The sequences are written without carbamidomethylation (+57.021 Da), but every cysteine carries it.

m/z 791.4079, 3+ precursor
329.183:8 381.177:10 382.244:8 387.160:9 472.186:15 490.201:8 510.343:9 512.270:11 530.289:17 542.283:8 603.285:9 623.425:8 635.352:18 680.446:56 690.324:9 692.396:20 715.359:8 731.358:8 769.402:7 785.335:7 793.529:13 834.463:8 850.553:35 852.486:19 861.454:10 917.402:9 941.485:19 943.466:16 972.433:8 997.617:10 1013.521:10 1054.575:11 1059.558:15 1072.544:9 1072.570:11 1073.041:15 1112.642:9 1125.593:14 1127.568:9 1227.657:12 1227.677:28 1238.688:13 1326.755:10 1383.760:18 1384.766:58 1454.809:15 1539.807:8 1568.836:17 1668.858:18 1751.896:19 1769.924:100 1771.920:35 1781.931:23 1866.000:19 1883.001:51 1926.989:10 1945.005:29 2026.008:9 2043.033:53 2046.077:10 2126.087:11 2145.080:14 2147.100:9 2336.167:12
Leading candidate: DLTCISNNAGVDDFGLGLLLHK
Assignment confidence: 99%
Monoisotopic mass: 2371.1842 Da
Bonds covered: 17 of 21
Taxon: Chryseobacterium nematophagum
Order taken from the database: D1-L2, L19-K22
Ion assignments: y4 at 510.34, y5 at 623.43, y6 at 680.45, y7 at 793.53, y8 at 850.55, y9 at 997.62, y10 at 1112.64, y11 at 1227.68, y12 at 1326.76, y13 at 1383.76, y13(2+) at 692.40, y14 at 1454.81, y15 at 1568.84, y17 at 1769.92, y18 at 1883.00, y19 at 2043.03, y20(2+) at 1072.54, b4 at 490.20, b5 at 603.29, b6 at 690.32, y17-H2O at 1751.90, y18-NH3 at 1866.00, y19-NH3 at 2026.01, y19-NH3(2+) at 1013.52, y20-H2O at 2126.09, b4-H2O at 472.19, int. SNNA at 387.16, y20(2+) M+1 at 1073.04

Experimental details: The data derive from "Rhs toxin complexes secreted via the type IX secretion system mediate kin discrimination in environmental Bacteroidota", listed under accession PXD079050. Sample source (organism): Chryseobacterium nematophagum. Sample details: material: culture supernatant (secreted proteins); time: overnight culture; extract: TCA precipitation. Peptides were produced with trypsin as the protease. The instrument was timsTOF HT.